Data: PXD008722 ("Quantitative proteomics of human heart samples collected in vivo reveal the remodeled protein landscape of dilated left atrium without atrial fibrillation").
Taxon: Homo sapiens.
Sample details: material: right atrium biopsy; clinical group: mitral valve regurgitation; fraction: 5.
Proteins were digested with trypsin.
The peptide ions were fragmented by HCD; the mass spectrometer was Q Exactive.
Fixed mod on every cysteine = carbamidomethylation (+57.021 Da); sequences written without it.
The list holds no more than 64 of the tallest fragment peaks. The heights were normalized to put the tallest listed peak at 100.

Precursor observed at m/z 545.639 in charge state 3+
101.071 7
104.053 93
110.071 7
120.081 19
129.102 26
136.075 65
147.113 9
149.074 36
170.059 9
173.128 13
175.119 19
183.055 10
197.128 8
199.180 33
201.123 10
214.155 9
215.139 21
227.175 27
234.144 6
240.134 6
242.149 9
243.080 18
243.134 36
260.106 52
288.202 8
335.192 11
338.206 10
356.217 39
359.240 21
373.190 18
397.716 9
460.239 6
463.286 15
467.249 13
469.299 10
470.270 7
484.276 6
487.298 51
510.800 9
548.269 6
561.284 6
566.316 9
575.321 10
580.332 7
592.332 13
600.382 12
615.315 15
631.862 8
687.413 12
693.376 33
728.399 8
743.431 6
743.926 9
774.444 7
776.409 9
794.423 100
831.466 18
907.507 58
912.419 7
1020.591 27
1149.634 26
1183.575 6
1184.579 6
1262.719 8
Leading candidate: MQLLEIITTEKTSK
Confidence: high
Formula: C71H127N17O24S
Bonds covered: 12 of 13
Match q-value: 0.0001
Neutral mass: 1633.895 Da
Residues whose order the peaks leave open: M1-Q2
Explained peaks: 101.071 = imm Q; 104.053 = imm M; 129.102 = y1-H2O; 147.113 = y1; 197.128 = internal IT-H2O; 199.180 = internal LL-CO; 214.155 = internal QL-CO; 215.139 = internal IT; 227.175 = internal LL; 234.144 = y2; 242.149 = internal QL; 243.080 = b2-NH3; 243.134 = internal LE; 260.106 = b2; 335.192 = y3; 338.206 = internal LLE-H2O; 356.217 = internal LLE; 373.190 = b3; 397.716 = y7 2+; 460.239 = internal TTEK; 463.286 = y4; 469.299 = internal LLEI; 484.276 = internal QLLE; 510.800 = y9 2+; 566.316 = y10-H2O 2+; 575.321 = y10 2+; 592.332 = y5; 615.315 = b5; 631.862 = y11 2+; 693.376 = y6; 728.399 = b6; 743.431 = y13-H2O 2+; 743.926 = y13-NH3 2+; 776.409 = y7-H2O; 794.423 = y7; 907.507 = y8; 1020.591 = y9; 1149.634 = y10; 1262.719 = y11